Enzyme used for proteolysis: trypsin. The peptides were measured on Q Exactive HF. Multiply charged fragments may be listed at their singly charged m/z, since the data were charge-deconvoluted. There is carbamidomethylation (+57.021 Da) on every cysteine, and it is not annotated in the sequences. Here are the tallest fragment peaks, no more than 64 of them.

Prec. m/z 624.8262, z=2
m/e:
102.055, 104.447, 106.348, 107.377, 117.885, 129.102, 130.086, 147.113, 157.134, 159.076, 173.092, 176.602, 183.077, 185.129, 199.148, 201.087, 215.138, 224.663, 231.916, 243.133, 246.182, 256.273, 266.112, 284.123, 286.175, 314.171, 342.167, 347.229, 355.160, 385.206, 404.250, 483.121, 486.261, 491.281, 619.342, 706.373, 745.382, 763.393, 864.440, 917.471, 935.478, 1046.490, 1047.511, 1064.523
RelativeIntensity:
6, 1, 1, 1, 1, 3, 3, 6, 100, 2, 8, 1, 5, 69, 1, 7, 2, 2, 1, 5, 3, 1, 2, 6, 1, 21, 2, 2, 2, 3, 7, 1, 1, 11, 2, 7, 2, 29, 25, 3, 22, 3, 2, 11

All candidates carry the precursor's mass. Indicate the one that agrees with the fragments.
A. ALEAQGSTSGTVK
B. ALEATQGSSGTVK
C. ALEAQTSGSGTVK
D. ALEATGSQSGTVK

D, namely ALEATGSQSGTVK.

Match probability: 99%
Fragment annotation: a2 157.134, b2 185.129, y8 763.393, y9 864.440, y10 935.478, b3 314.171, y11 1064.523, y5 491.281, int AT 173.092, y4 404.250, int EA 201.087, y7 706.373, y1 147.113, imm. E 102.055, int LE 243.133, int EA-H2O 183.077, b4 385.206, y2 246.182, y1-H2O 129.102, y10-H2O 917.471, y1-NH3 130.086, y3 347.229, int LE-CO 215.138, y6 619.342, y8-H2O 745.382, int TG 159.076, b5 486.261, a3 286.175